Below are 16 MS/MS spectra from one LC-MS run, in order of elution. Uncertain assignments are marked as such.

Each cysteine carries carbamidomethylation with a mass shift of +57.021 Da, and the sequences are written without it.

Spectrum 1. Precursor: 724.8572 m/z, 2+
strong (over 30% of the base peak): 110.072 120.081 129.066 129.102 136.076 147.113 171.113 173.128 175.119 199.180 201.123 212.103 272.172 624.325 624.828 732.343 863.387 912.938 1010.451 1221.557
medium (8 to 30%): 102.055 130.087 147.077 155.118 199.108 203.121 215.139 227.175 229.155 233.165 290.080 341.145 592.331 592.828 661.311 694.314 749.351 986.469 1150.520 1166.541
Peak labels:
  175.12 y1
  694.31 y5
  1150.52 y9
  1221.56 y10
  227.18 b2
  199.18 a2
  102.06 immonium E
  120.08 immonium F
Proposed sequence: LLANDNLNFEER as its M+1 isotope (confidence 0.60) / something else (confidence 0.40)
Precursor neutral mass: 1447.700 Da (M+1 peak)

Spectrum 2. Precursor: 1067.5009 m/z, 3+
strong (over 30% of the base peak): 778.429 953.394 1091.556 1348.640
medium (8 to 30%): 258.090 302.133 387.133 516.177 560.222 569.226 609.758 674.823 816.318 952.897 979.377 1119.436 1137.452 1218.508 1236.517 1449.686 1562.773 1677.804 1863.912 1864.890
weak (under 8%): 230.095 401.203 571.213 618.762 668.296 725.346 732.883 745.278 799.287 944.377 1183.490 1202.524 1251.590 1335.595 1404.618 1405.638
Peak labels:
  778.43 y6
  1091.56 y9
  1251.59 y10
  1348.64 y11
  674.82 y11++
  1449.69 y12
  725.35 y12++
  1562.77 y13
  1677.80 y14
  1863.91 y16
  258.09 b2
  387.13 b3
  516.18 b4
  745.28 b6
  816.32 b7
  979.38 b8
  1137.45 b10
  1236.52 b11
  1335.60 b12
  799.29 b7-NH3
  1119.44 b10-H2O
  1218.51 b11-H2O
  1404.62 b13-H2O
  230.10 a2
  302.13 int. SVD
  401.20 int. VSVD
Proposed sequence: CPEETQAYGTVVSVDITPCPSEPCVFKK as its M+2 isotope (confidence 0.75) / PCEETQAYGTVVSVDITPCPSEPCVFKK as its M+2 isotope (confidence 0.20)
Precursor neutral mass: 3199.481 Da (M+2 peak)

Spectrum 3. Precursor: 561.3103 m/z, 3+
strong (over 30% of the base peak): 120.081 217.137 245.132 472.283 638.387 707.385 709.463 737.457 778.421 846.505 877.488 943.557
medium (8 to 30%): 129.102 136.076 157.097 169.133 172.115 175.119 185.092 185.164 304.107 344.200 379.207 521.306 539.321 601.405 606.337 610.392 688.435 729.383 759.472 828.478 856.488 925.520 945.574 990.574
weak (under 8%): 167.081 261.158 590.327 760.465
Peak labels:
  175.12 y1
  729.38 y7
  925.52 y9
Proposed sequence: DTGGPITIPVGPETLGR as its M+2 isotope (confidence 0.55) / something else (confidence 0.45)
Precursor neutral mass: 1680.909 Da (M+2 peak)

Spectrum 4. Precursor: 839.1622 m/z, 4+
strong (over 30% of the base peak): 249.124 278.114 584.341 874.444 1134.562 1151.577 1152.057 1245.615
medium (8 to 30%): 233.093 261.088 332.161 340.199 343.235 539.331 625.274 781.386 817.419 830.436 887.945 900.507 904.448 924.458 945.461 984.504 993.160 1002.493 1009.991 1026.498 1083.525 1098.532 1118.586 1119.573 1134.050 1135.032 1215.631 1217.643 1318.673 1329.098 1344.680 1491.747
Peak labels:
  343.24 y3
  584.34 y6
  984.50 y10
  1098.53 y11
  1245.62 y12
  1344.68 y13
  1491.75 y14
  1009.99 y18++
  1151.58 y21++
  1215.63 y22++
  278.11 b2
  261.09 b2-NH3
  340.20 int. PNK
Proposed sequence: YNVSFTPNKPGEYNIHFVFNGDDIPGSPVK as its M+1 isotope (confidence 0.55) / YNVSFTPNKPGEYN(deam)IHFVFNGDDIPGSPVK (confidence 0.20) / YNVSFTPN(deam)KPGEYNIHFVFNGDDIPGSPVK (confidence 0.10)
Precursor neutral mass: 3352.620 Da (M+1 peak)

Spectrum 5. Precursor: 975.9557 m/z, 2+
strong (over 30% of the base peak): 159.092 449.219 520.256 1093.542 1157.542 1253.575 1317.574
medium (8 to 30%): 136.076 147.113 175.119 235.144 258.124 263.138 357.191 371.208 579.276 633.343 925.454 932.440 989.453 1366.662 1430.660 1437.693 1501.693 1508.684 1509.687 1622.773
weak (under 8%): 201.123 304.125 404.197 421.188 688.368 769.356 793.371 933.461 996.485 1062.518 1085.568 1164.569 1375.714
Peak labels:
  175.12 y1
  989.45 y8
  1157.54 y10
  579.28 y10++
  1317.57 y11
  1430.66 y12
  1501.69 y13
  263.14 b2
  449.22 b3
  520.26 b4
  633.34 b5
  793.37 b6
  925.45 y8-CH4SO
  996.49 y9-CH4SO
  1093.54 y10-CH4SO
  1253.58 y11-CH4SO
  1366.66 y12-CH4SO
  1437.69 y13-CH4SO
  235.14 a2
  258.12 int. WA
  357.19 int. VWA
  371.21 int. WAL
  136.08 immonium Y
  159.09 immonium W
Proposed sequence: YVWALCPAGYYM(ox)QGVR as its M+1 isotope (confidence 0.99)
Theoretical neutral mass: 1948.8964 Da; Matched intensity: 84%; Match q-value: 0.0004; Precursor neutral mass: 1949.897 Da (M+1 peak)

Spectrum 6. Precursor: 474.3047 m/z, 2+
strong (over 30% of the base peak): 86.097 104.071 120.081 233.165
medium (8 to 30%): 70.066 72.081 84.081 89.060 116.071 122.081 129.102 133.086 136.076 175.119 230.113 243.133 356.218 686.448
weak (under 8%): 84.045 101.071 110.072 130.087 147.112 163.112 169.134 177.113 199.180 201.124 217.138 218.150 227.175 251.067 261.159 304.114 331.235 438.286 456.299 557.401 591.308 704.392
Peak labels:
  147.11 y1
  218.15 y2
  331.24 y3
  557.40 y5
  686.45 y6
  261.16 b2
  129.10 y1-H2O
  130.09 y1-NH3
  201.12 y2-NH3
  233.17 a2
  199.18 int. LL-CO
  227.18 int. LL
  243.13 int. IE
  356.22 int. IEL
  84.05 immonium E-H2O
  84.08 immonium K-NH3
  86.10 immonium L/I
  120.08 immonium F
Proposed sequence: FIELLLAK as its M+1 isotope (confidence 0.80) / something else (confidence 0.20)
Precursor neutral mass: 946.595 Da (M+1 peak)

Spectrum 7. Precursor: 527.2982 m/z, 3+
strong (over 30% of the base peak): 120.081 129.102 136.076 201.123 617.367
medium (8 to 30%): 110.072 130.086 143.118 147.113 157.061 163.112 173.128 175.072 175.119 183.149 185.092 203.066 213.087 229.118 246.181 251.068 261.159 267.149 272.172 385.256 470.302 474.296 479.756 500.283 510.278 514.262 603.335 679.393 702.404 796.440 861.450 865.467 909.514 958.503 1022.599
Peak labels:
  147.11 y1
  246.18 y2
  474.30 y4
  603.34 y5
  702.40 y6
  865.47 y7
  470.30 b4
  617.37 b5
  129.10 y1-H2O
  130.09 y1-NH3
  120.08 immonium F
  136.08 immonium Y
Proposed sequence: DKLIFPYVELDVK as its M+1 isotope (confidence 0.98)
Theoretical neutral mass: 1577.8705 Da; Matched intensity: 42%; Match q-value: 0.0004; Precursor neutral mass: 1578.873 Da (M+1 peak)

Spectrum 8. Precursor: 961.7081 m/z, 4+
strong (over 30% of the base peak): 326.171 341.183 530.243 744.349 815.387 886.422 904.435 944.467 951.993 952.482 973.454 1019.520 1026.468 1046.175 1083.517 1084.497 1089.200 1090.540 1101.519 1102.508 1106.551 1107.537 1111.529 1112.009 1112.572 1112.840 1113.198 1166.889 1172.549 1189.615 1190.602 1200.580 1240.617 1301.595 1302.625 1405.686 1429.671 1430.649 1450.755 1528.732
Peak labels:
  744.35 y6
  815.39 y7
  886.42 y8
  973.45 y9
  1101.52 y10
  1172.55 y11
  1301.60 y12
  1429.67 y13
  1528.73 y14
  1166.89 y30+++
  1200.58 y31+++
  1083.52 y10-H2O
  1084.50 y10-NH3
  326.17 b3-H2O
Proposed sequence: ELTYAEVETDEQLRELEHQVQEAQSAAETAHMR as its M+2 isotope (confidence 0.85) / something else (confidence 0.15)
Theoretical neutral mass: 3840.7861 Da; Matched intensity: 36%; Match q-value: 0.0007; Precursor neutral mass: 3842.803 Da (M+2 peak)

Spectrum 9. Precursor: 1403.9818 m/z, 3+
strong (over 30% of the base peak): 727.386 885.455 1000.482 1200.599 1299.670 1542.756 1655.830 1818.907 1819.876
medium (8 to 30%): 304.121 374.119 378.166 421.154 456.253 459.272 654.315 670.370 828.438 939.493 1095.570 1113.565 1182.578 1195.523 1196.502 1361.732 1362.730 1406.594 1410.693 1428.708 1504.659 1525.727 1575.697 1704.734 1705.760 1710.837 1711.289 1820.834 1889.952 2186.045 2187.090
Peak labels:
  459.27 y5
  670.37 y7
  727.39 y8
  828.44 y9
  885.46 y10
  1000.48 y11
  1113.57 y12
  1200.60 y13
  1299.67 y14
  1428.71 y15
  1542.76 y16
  1655.83 y17
  1818.91 y18
  1889.95 y19
  378.17 b3
  654.32 b5
  1504.66 b12
  1575.70 b13
  1704.73 b14
  1195.52 b20++
  1095.57 y12-H2O
  1182.58 y13-H2O
  1410.69 y15-H2O
  1525.73 y16-NH3
  374.12 int. EDE
Proposed sequence: YVDLYYKDDDDVAEDEELQAYINEVSLDGTGPNGGIGR as its M+2 isotope (confidence 0.99)
Theoretical neutral mass: 4206.9029 Da; Matched intensity: 77%; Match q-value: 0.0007; Precursor neutral mass: 4208.924 Da (M+2 peak)

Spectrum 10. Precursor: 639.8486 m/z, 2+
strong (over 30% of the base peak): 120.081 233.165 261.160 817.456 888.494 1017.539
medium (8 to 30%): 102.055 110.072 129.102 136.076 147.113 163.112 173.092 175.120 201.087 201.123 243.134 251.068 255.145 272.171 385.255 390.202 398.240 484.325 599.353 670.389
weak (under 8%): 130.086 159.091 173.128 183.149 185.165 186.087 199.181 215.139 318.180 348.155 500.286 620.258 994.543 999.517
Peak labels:
  175.12 y1
  272.17 y2
  385.26 y3
  484.33 y4
  599.35 y5
  670.39 y6
  817.46 y7
  888.49 y8
  1017.54 y9
  261.16 b2
  390.20 b3
  255.15 y2-NH3
  999.52 y9-H2O
  233.17 a2
  173.09 int. EA-CO
  201.09 int. EA
  215.14 int. LE-CO
  243.13 int. LE
  348.16 int. EAF
  102.06 immonium E
  120.08 immonium F
Proposed sequence: FLEAFADVLPR as its M+1 isotope (confidence 0.99)
Theoretical neutral mass: 1276.6816 Da; Matched intensity: 73%; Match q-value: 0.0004; Precursor neutral mass: 1277.683 Da (M+1 peak)

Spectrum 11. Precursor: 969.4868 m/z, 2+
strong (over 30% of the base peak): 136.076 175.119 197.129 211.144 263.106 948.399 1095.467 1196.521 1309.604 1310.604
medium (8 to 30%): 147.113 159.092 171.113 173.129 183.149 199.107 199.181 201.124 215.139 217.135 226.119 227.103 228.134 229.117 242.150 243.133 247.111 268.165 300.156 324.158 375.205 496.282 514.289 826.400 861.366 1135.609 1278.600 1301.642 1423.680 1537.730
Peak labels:
  175.12 y1
  375.21 y3
  861.37 y8
  948.40 y9
  1095.47 y10
  1196.52 y11
  1309.60 y12
  1537.73 y14
  215.14 b2
  514.29 b5
  197.13 b2-H2O
  268.17 b3-H2O
  496.28 b5-H2O
  300.16 int. ALD
  1310.60 y12 13C
Proposed sequence: LTALDLLTFSGAENDAER as its M+2 isotope (confidence 0.99)
Theoretical neutral mass: 1934.9585 Da; Matched intensity: 42%; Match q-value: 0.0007; Precursor neutral mass: 1936.959 Da (M+2 peak)

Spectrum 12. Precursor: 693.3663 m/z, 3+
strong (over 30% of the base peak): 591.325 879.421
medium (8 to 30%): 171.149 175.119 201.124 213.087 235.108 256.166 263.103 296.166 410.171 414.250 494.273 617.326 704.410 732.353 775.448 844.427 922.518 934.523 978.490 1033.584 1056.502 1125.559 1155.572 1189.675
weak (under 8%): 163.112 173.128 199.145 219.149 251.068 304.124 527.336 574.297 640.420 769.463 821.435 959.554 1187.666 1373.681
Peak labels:
  175.12 y1
  494.27 y4
  591.33 y5
  296.17 y5++
  704.41 y6
  775.45 y7
  922.52 y8
  844.43 b7
  1056.50 b9
  1155.57 b10
  1373.68 b12
  574.30 y5-NH3
  213.09 int. PD
Proposed sequence: DKLLQDMPDVFAIPTAFR as its M+1 isotope (confidence 0.90)
Theoretical neutral mass: 2076.0714 Da; Matched intensity: 46%; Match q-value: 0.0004; Precursor neutral mass: 2077.077 Da (M+1 peak)

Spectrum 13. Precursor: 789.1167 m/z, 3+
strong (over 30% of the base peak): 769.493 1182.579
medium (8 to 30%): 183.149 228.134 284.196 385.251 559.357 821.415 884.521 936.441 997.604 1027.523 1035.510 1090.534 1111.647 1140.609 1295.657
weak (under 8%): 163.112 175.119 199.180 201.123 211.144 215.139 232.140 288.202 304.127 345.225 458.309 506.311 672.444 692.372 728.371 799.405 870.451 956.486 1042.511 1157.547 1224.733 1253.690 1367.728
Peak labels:
  175.12 y1
  232.14 y2
  345.23 y3
  458.31 y4
  559.36 y5
  672.44 y6
  769.49 y7
  385.25 y7++
  884.52 y8
  997.60 y9
  1111.65 y10
  1224.73 y11
  956.49 b8
  1027.52 b9
  1140.61 b10
  1253.69 b11
  1367.73 b12
  183.15 int. PL-CO
  211.14 int. PL
  215.14 int. LT
  228.13 int. LN
  284.20 int. LIG
Proposed sequence: LKFSPYGYALLNLDPLTLIGR as its M+1 isotope (confidence 0.99)
Theoretical neutral mass: 2363.3253 Da; Matched intensity: 62%; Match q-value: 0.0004; Precursor neutral mass: 2364.328 Da (M+1 peak)

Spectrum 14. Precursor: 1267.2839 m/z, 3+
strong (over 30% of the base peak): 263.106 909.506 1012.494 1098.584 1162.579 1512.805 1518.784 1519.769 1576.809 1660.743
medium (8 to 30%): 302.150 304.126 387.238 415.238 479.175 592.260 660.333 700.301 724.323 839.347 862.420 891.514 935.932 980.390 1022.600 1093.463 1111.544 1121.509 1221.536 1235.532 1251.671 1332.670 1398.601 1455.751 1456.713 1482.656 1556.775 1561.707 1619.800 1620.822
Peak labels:
  724.32 y7
  839.35 y8
  1162.58 y11
  1332.67 y13
  1576.81 y15
  1121.51 b9
  1235.53 b10
  1398.60 b11
  1660.74 b13
  592.26 y5-H2O
  1556.78 b27-H2O++
  302.15 int. PFG
Proposed sequence: FFGHEDQFLNYYVYLGNIPFGIPLIDGGM(ox)NTTK as its M+3 isotope (confidence 0.75) / FFGHEDQFLNYYVYLGN(deam)IPFGIPLIDGGM(ox)NTTK as its M+2 isotope (confidence 0.15)
Precursor neutral mass: 3798.830 Da (M+3 peak)

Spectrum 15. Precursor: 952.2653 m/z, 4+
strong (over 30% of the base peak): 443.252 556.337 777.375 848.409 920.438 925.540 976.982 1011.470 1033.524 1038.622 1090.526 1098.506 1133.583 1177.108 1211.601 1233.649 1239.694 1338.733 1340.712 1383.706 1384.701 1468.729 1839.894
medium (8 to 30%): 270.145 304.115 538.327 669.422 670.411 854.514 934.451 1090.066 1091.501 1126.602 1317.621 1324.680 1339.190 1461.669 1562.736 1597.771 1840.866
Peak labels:
  777.38 y8
  848.41 y9
  1011.47 y10
  1098.51 y11
  1211.60 y12
  1324.68 y13
  1468.73 y15
  1597.77 y16
  1839.89 y18
  920.44 y18++
  976.98 y19++
  1033.52 y20++
  1090.07 y21++
  1133.58 y22++
  1177.11 y23++
  1233.65 y24++
  1383.71 y28++
  443.25 b4
  556.34 b5
  669.42 b6
  854.51 b8
  925.54 b9
  1038.62 b10
  1239.69 b13
  538.33 b5-H2O
Proposed sequence: VLTEILGQAISGGVISSLLINQEGSLLSYAGSGDKDAK as its M+2 isotope (confidence 0.99)
Theoretical neutral mass: 3803.0204 Da; Matched intensity: 72%; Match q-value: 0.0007; Precursor neutral mass: 3805.032 Da (M+2 peak)

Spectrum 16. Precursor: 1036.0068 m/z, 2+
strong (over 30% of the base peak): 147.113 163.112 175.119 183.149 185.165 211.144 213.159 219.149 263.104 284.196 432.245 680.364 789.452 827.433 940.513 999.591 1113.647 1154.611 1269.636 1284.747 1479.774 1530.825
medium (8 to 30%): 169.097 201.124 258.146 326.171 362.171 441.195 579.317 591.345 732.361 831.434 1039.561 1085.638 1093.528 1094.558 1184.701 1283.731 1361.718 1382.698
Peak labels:
  147.11 y1
  432.25 y4
  579.32 y5
  680.36 y6
  827.43 y7
  940.51 y8
  1154.61 y10
  1269.64 y11
  1479.77 y13
  362.17 b3
  258.15 y2-H2O
  219.15 a2
  326.17 int. PLD
  441.20 int. PLDD
Proposed sequence: VFDDNPLDDVLFTFGVEK as its M+1 isotope (confidence 0.95)
Theoretical neutral mass: 2068.9993 Da; Matched intensity: 37%; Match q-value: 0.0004; Precursor neutral mass: 2069.999 Da (M+1 peak)

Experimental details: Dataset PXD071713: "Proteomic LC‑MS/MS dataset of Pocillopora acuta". Organism(s): Pocillopora acuta. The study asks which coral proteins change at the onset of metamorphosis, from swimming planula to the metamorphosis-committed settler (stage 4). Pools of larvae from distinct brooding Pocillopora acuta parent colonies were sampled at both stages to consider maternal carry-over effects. The sample: material: whole larvae (pool of 10); time: stage 4 settler. Peptides were generated by digestion with trypsin. Mass spectrometer Q Exactive HF, fragmentation HCD.